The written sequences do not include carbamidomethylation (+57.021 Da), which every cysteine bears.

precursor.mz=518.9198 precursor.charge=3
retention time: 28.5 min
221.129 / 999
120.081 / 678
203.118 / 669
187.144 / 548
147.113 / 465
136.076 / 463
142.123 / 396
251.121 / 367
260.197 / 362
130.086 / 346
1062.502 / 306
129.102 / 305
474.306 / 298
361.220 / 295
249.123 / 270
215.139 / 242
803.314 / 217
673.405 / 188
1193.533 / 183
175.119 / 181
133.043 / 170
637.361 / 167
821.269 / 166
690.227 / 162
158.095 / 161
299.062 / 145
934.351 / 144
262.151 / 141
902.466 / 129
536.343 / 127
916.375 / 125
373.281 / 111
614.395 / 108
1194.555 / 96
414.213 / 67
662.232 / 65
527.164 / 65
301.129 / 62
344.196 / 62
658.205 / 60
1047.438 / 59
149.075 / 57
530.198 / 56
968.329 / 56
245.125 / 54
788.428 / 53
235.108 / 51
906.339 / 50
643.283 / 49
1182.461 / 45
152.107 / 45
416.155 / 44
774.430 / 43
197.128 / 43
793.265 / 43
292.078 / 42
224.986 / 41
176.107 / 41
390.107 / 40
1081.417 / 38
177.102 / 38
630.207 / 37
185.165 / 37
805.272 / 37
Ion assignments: y1 (147.113) | y2 (260.197) | y3 (373.281) | y3^2 (187.144) | y4 (536.343) | y5 (673.405) | y6 (788.428) | y7 (902.466) | y8 (1062.502) | y9 (1193.533) | b2 (215.139) | b9 (1182.461) | y1-H2O (129.102) | y1-NH3 (130.086) | b2-H2O (197.128) | b3-H2O (344.196) | CND internal (390.107) | HYI internal (414.213) | DHY internal (416.155) | CNDH internal (527.164) | NDHY internal (530.198) | imm(F) (120.081) | imm(C(cam)) (133.043) | imm(Y) (136.076)
Top hit: ITFMCNDHYILK
P(correct): 99%
Intensity explained: 45%
Bond coverage: 10 of 11
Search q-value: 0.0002
Species: Homo sapiens
Order taken from the database: I1-T2

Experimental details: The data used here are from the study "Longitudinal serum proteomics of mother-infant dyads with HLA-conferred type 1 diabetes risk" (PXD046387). The biological material was derived from Homo sapiens. Proteins were proteolysed with trypsin. Fragmentation was carried out by HCD, with Q Exactive HF as the instrument.